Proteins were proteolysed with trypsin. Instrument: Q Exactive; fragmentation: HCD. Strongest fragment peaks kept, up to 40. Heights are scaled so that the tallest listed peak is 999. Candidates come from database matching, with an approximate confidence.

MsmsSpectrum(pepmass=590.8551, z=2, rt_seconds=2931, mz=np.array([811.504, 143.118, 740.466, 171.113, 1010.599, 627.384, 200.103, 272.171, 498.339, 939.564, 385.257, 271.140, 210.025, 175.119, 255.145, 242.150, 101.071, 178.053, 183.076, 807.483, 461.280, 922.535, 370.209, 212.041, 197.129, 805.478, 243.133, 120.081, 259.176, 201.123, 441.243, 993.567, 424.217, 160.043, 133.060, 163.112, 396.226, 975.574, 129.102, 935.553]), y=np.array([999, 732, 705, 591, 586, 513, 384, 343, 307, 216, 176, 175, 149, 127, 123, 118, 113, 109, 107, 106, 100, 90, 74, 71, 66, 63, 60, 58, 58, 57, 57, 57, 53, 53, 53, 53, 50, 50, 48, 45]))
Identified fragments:
* 175.119 = y1
* 272.171 = y2
* 385.257 = y3
* 498.339 = y4
* 627.384 = y5
* 740.466 = y6
* 811.504 = y7
* 939.564 = y8
* 1010.599 = y9
* 171.113 = b2
* 242.150 = b3
* 370.209 = b4
* 441.243 = b5
* 255.145 = y2-NH3
* 922.535 = y8-NH3
* 461.280 = y8-H2O++
* 993.567 = y9-NH3
* 424.217 = b5-NH3
* 143.118 = a2
* 200.103 = internal AQ
* 243.133 = internal LE
* 271.140 = internal AQA
* 101.071 = Q immonium
Best hit: AVAQALEIIPR
Confidence: 0.99
Mods: none
Molecular formula: C53H93N15O15
Error: -1.6 ppm
Matched intensity: 85%
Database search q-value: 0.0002